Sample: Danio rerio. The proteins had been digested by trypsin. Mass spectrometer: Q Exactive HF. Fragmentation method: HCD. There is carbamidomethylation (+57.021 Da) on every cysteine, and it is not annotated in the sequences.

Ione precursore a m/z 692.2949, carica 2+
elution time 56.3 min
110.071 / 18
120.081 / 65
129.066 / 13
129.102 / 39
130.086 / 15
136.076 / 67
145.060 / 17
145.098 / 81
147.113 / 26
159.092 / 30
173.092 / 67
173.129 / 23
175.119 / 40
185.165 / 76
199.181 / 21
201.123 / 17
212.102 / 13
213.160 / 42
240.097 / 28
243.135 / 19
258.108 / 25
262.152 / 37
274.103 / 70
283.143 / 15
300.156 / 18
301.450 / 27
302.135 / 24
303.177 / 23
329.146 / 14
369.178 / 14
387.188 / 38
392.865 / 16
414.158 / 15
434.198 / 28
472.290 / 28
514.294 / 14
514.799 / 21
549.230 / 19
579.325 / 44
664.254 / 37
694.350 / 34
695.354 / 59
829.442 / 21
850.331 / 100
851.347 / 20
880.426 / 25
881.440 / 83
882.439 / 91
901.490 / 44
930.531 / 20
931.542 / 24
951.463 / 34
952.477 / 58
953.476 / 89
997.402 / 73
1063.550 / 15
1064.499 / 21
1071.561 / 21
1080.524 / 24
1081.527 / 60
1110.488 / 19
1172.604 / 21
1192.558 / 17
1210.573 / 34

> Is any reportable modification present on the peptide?
No, none.

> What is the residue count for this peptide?
The peptide is 12 residues long.

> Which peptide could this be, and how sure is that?
SGELFWDDGDSR, probability 99%

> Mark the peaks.
y1 (175.119), y2 (262.152), y4 (434.198), y5 (549.230), y6 (664.254), y7 (850.331), y8 (997.402), y9 (1110.488), b2 (145.060), b3 (274.103), b4 (387.188), b4-H2O (369.178), int GEL (300.156), F immonium (120.081), W immonium (159.092)

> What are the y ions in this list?
y1, y2, y4, y5, y6, y7, y8 and y9.

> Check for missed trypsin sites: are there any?
It has none.